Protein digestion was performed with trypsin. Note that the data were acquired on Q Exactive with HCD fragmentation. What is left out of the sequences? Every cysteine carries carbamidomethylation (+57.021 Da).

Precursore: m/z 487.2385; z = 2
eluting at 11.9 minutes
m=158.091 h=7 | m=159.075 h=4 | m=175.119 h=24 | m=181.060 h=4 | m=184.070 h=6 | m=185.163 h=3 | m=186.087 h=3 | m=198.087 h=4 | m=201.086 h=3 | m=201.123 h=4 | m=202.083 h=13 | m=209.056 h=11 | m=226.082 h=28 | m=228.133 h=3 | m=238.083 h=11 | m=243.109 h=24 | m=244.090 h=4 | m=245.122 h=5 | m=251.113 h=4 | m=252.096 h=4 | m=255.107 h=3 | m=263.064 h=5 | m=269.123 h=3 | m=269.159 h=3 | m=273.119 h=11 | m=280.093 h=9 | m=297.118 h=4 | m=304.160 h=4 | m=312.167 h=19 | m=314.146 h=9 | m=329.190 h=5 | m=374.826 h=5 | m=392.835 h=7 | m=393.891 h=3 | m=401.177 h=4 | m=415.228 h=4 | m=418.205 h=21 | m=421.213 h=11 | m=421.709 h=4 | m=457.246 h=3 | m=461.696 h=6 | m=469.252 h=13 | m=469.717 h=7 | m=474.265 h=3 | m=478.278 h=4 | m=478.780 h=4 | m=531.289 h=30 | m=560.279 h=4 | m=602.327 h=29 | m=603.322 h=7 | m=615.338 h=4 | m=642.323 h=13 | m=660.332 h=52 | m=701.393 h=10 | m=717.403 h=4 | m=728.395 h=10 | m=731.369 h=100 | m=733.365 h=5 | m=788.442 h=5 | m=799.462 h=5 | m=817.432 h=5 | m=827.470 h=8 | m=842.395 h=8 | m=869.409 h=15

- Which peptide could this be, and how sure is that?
  NQAELNER - very strong, 99%

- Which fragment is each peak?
  - y(1), 175.119
- y(2), 304.160
- y(3), 418.205
- y(4), 531.289
- y(5), 660.332
- y(6), 731.369
- b(2), 243.109
- b(3), 314.146
- y(1)-NH3, 158.091
- y(3)-NH3, 401.177
- y(5)-H2O, 642.323
- y(7)-NH3, 842.395
- y(7)-H2O^2, 421.213
- b(2)-NH3, 226.082
- b(3)-NH3, 297.118
- internal AE, 201.086
- internal LN, 228.133

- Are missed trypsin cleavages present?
  No missed sites.

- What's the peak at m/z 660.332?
  At m/z 660.332: y(5), corresponding to the last 5 residues (ELNER), charge 1+.

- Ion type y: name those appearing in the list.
  y1, y2, y3, y4, y5 and y6.

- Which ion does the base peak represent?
  The signal at m/z 731.369 corresponds to y(6), namely the last 6 residues (AELNER), charge 1+.